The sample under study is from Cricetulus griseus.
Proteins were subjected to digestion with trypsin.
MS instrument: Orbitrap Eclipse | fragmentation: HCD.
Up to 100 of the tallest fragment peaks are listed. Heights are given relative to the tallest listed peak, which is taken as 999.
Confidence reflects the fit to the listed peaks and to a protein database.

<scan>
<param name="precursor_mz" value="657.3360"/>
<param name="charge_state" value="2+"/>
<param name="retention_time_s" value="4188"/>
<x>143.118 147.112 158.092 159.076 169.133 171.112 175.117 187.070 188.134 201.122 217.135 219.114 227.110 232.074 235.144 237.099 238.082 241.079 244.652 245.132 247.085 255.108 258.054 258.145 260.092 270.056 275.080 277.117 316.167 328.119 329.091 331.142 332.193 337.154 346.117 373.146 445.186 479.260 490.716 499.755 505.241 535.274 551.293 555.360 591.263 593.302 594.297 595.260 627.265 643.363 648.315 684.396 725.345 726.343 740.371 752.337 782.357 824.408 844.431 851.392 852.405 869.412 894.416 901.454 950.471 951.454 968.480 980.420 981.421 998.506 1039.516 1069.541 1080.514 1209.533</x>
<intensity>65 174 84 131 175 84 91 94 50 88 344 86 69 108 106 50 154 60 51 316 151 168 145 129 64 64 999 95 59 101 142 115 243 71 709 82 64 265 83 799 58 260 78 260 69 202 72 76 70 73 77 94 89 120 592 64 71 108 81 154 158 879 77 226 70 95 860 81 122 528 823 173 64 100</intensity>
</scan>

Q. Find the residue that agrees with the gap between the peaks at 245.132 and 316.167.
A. Difference 71.035, in line with alanine (A) (residue mass 71.037).

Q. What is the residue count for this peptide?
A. 12 residues.

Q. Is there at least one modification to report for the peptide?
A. Yes. Reportable: carbamidomethylation on C6.

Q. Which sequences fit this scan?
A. LMAPGC(cam)EPLAVR
Probability: 99%
Not ruled out: none found

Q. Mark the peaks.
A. 158.092 y1-NH3; 175.117 y1; 217.135 a2; 245.132 b2; 316.167 b3; 499.755 y9++; 535.274 y10++; 555.360 y5; 684.396 y6; 844.431 y7; 901.454 y8; 998.506 y9; 1069.541 y10

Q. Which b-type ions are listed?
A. b2 and b3.

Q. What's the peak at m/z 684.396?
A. That's y6 at m/z 684.396, in other words the last 6 residues (EPLAVR), charge 1+.